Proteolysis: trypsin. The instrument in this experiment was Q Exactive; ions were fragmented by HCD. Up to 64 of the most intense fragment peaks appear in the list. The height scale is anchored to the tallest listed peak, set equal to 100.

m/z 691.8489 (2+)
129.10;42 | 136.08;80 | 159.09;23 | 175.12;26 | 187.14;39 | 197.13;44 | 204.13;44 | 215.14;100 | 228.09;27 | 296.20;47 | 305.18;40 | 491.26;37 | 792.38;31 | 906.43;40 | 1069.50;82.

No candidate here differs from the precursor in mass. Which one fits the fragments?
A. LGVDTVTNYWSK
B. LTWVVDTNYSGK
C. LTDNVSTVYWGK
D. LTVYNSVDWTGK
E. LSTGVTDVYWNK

Answer: D
b and y ion matches: 0 for A, 2 for B, 2 for C, 7 for D and 0 for E.

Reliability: firm
Peak labels:
  129.10 y1-18
  136.08 imm Y
  159.09 imm W
  187.14 a2
  197.13 b2-18
  204.13 y2
  215.14 b2
  296.20 b3-18
  305.18 y3
  491.26 y4
  792.38 y7
  906.43 y8
  1069.50 y9